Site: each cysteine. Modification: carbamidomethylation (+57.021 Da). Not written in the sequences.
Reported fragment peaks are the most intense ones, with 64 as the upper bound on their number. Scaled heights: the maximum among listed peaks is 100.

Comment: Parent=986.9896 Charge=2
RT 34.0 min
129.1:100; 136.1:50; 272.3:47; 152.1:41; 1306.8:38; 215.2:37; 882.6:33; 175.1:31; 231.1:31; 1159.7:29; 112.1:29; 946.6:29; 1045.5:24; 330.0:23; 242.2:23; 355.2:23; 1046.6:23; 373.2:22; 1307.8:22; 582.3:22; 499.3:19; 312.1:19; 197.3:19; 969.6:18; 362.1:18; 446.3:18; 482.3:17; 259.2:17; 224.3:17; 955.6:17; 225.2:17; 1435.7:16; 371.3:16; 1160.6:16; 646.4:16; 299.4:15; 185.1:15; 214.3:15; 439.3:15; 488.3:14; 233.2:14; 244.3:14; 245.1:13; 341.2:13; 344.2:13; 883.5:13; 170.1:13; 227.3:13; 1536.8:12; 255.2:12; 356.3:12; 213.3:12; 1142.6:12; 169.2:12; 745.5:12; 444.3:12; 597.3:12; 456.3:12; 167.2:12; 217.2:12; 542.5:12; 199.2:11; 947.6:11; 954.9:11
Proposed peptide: KLMTEFNYNSVM(+15.99)QVPR
Assignment confidence: high, 99%
Not ruled out: none in contention
Modifications: oxidation on M12 | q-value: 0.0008 | Protein: Large ribosomal subunit protein uL5 (rplE, P62401) | Order not shown by the fragments: K1-L2, T4-Y8, N9-S10
Fragment annotation:
imm(Y): 136.1
y1: 175.1
a2: 214.3
b2-H2O: 224.3
b2: 242.2
y2-NH3: 255.2
y2: 272.3
b3-H2O: 355.2
y3: 371.3
b3: 373.2
a4: 446.3
b4-H2O: 456.3
y4-NH3: 482.3
y4: 499.3
y5: 646.4
y6: 745.5
y8: 946.6
y8 iso1: 947.6

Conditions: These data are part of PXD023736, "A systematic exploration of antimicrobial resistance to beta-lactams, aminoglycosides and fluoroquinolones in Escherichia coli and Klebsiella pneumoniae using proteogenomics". Species: Escherichia coli. Experimental condition: material: cell pellet; medium: Mueller-Hinton II broth; time: overnight culture. Proteins were cut into peptides with trypsin. The measurements used Orbitrap Fusion Lumos as the mass spectrometer and HCD for fragmentation. Fragment masses are of low resolution, good to about 0.5 m/z.